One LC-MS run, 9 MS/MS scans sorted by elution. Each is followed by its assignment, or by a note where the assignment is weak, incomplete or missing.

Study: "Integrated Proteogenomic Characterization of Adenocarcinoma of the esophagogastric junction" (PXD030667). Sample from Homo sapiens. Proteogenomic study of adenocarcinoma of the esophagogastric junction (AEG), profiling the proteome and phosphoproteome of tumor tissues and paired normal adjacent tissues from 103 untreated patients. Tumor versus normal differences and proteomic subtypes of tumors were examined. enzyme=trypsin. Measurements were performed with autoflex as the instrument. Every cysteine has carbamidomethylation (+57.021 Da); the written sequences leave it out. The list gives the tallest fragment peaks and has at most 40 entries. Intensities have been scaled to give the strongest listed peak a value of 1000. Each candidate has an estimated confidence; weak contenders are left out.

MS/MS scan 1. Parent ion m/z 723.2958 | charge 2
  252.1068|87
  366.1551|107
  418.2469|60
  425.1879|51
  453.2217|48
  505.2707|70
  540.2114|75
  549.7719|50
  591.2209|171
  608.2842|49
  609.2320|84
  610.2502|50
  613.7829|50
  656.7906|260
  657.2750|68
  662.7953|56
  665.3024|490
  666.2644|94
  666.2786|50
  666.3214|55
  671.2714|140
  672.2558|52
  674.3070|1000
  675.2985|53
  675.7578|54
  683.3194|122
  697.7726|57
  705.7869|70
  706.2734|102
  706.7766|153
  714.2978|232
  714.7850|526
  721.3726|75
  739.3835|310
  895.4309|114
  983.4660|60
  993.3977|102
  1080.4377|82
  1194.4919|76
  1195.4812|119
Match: NHNSSS[+79.9663]PHSGVSR 0.95
Theoretical neutral mass: 1444.5845 Da
Cleavages seen: 8 of 12
Fragment annotation:
418.2469 y4
505.2707 y5
739.3835 y7
993.3977 y9
1080.4377 y10
1194.4919 y11
666.2786 y12^2
252.1068 b2
366.1551 b3
540.2114 b5
721.3726 y7-H2O
895.4309 y9-H3PO4
657.2750 y12-H2O^2
609.2320 b6-H3PO4
674.3070 prec-H3PO4^2
714.2978 prec-H2O^2
714.7850 prec-NH3^2

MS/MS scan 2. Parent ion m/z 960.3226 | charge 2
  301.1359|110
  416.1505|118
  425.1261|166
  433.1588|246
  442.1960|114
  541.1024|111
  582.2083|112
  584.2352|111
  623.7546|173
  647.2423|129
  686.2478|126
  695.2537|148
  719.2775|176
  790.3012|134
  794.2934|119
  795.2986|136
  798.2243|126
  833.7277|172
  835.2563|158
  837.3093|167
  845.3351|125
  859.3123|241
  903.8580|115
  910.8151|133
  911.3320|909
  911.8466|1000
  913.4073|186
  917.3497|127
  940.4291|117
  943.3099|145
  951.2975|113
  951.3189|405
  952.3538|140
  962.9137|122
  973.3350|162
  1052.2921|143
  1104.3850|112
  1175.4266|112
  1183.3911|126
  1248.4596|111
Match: EDAEHHPDEDVDES[+79.9663]ES 0.90
Theoretical neutral mass: 1918.6378 Da
Cleavages seen: 4 of 15
Fragment annotation:
582.2083 b5
719.2775 b6
1175.4266 b10
695.2537 b12^2
433.1588 y4-H3PO4
647.2423 y6-H3PO4
1183.3911 y10-H2O
686.2478 b12-H2O^2
794.2934 b14-H3PO4^2
911.3320 prec-H3PO4^2
951.3189 prec-H2O^2

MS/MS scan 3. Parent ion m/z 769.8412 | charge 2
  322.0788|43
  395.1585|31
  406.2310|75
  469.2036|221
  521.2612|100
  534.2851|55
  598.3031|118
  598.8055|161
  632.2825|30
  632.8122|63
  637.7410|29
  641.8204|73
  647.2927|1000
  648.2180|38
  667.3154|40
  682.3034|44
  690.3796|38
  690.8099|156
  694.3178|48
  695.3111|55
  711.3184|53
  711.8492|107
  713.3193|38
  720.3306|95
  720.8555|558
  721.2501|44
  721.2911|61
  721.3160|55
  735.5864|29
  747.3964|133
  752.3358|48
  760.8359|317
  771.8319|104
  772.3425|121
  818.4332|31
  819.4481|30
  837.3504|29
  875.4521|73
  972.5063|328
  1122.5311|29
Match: TGSPGS[+79.9663]PGAGGVQSTAK 0.99
Theoretical neutral mass: 1537.6774 Da
Cleavages seen: 9 of 16
Fragment annotation:
406.2310 y4
534.2851 y5
690.3796 y7
747.3964 y8
818.4332 y9
875.4521 y10
972.5063 y11
647.2927 y14^2
690.8099 y15^2
721.2501 b8
521.2612 y12-H3PO4^2
598.3031 y14-H3PO4^2
641.8204 y15-H3PO4^2
682.3034 y15-NH3^2
469.2036 b6-H3PO4
694.3178 b9-H3PO4
720.8555 prec-H3PO4^2
760.8359 prec-H2O^2
322.0788 internal PGS[+79.9663]
598.8055 y14-H3PO4^2 isotope

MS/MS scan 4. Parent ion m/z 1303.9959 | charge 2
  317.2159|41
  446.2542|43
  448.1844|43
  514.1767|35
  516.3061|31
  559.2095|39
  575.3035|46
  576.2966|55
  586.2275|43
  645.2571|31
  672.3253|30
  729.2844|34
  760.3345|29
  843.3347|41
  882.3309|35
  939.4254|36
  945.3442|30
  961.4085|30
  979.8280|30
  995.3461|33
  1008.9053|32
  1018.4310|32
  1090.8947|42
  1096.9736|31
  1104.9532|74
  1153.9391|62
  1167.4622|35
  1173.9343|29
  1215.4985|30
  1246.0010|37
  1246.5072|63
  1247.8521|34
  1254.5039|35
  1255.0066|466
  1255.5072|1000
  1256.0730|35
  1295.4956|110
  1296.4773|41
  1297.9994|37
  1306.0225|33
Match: WDEQTS[+79.9663]NTKGDDDEESDEEAVK 0.40 / WDEQTSNTKGDDDEES[+79.9663]DEEAVK 0.30 / WDEQTSNT[+79.9663]KGDDDEESDEEAVK 0.10 / WDEQT[+79.9663]SNTKGDDDEESDEEAVK 0.10
The peaks do not settle the modification site.
Fragment annotation (first sequence):
317.2159 y3
446.2542 y4
575.3035 y5
559.2095 b4
672.3253 y6-H2O
760.3345 y7-NH3
1018.4310 y9-NH3
729.2844 b6-H3PO4
843.3347 b7-H3PO4
1255.0066 prec-H3PO4^2
1295.4956 prec-NH3^2
1255.5072 prec-H3PO4^2 isotope

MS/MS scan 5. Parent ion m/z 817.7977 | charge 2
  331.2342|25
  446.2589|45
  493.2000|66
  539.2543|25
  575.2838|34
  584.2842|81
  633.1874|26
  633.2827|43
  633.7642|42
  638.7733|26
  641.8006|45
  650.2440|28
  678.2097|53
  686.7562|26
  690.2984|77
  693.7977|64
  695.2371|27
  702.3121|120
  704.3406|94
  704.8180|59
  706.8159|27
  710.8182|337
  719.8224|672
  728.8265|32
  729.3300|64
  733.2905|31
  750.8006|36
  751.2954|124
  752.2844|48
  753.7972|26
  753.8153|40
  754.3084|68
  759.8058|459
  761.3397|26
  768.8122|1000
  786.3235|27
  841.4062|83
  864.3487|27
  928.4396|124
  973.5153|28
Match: S[+79.9663]SDGS[+79.9663]LSHEEDLAK 0.60 / SS[+79.9663]DGS[+79.9663]LSHEEDLAK 0.35
The peaks do not settle the modification site.
Fragment annotation (first sequence):
331.2342 y3
446.2589 y4
704.3406 y6
841.4062 y7
928.4396 y8
633.2827 y11^2
584.2842 y11-H3PO4^2
641.8006 y12-H3PO4^2
768.8122 prec-H3PO4^2

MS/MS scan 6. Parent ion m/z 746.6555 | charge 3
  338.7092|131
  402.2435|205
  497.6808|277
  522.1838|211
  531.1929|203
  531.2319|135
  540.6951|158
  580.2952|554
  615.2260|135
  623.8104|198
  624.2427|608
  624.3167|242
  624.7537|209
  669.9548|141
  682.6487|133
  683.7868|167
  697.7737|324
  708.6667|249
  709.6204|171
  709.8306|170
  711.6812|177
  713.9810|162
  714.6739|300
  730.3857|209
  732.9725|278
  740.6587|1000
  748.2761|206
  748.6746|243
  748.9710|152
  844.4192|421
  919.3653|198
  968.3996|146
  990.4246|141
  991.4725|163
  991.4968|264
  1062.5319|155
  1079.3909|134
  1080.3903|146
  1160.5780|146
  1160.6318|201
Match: ETRHS[+79.9663]WDSPAFNNDVVQR 0.55 / ET[+79.9663]RHSWDSPAFNNDVVQR 0.25 / ETRHSWDS[+79.9663]PAFNNDVVQR 0.10
The peaks do not settle the modification site.
Fragment annotation (first sequence):
402.2435 y3
730.3857 y6
844.4192 y7
991.4968 y8
1062.5319 y9
580.2952 y10^2
623.8104 y11^2
1079.3909 b8
624.2427 b10^2
697.7737 b11^2
968.3996 b16^2
531.1929 b8-H2O^2
740.6587 prec-H2O^3
624.3167 y11^2 isotope
1080.3903 b8 isotope

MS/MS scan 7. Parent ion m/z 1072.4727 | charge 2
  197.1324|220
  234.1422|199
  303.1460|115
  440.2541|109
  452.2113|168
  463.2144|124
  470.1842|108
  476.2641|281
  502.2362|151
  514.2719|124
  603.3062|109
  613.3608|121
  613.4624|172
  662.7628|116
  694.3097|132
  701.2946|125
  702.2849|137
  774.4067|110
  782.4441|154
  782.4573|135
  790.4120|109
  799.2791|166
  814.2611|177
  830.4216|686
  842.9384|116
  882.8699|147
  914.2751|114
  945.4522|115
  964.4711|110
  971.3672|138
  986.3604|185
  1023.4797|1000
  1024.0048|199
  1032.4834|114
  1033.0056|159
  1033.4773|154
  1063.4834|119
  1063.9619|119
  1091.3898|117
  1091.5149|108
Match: RWSS[+79.9663]SDWTLDPQELESK 0.30 / RWSSS[+79.9663]DWTLDPQELESK 0.30 / RWS[+79.9663]SSDWTLDPQELESK 0.25
The peaks do not settle the modification site.
Fragment annotation (first sequence):
234.1422 y2
476.2641 y4
830.4216 y7
945.4522 y8
799.2791 b6
701.2946 b6-H3PO4
882.8699 b14-NH3^2
1023.4797 prec-H3PO4^2
1063.4834 prec-H2O^2
1063.9619 prec-NH3^2
470.1842 internal DPQE

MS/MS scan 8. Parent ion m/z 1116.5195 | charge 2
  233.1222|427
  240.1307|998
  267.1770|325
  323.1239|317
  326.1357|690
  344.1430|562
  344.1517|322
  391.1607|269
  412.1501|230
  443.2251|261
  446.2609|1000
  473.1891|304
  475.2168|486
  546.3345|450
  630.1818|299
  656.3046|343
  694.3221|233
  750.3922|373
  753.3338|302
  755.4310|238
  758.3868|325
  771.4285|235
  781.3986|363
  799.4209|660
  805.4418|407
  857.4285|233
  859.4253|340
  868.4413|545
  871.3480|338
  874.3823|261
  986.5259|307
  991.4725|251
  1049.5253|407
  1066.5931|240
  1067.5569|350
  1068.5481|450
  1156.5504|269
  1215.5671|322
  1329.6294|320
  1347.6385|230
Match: EVDVEKVS[+79.9663]AFENPYVDAIK 0.90
Theoretical neutral mass: 2231.0399 Da
Cleavages seen: 4 of 18
Fragment annotation:
446.2609 y4
805.4418 y7
344.1430 b3
799.4209 b7
326.1357 b3-H2O
781.3986 b7-H2O
868.4413 b8-H3PO4
1215.5671 b11-H3PO4
1329.6294 b12-H3PO4
771.4285 a7
1067.5569 prec-H3PO4^2
391.1607 internal FEN
475.2168 internal PYVD

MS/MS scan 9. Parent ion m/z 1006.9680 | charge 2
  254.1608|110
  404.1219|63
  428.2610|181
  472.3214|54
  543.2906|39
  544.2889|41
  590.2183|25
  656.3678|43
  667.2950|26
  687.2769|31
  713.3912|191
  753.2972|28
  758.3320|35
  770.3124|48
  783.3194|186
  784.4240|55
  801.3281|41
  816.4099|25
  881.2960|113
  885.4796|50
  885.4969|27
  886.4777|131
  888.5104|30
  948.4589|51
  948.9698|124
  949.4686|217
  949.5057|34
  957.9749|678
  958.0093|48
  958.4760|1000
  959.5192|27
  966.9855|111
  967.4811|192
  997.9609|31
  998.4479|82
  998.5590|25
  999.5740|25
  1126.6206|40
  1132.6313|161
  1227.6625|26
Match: ACGDS[+79.9663]TLTQITAGLDPVGR with an M+1 precursor 0.90
Theoretical neutral mass: 2010.9082 Da
Cleavages seen: 10 of 18
Fragment annotation:
428.2610 y4
543.2906 y5
656.3678 y6
713.3912 y7
784.4240 y8
885.4796 y9
998.5590 y10
1126.6206 y11
1227.6625 y12
404.1219 b4
687.2769 b7-H3PO4
997.9609 prec-NH3^2
544.2889 y5 isotope
886.4777 y9 isotope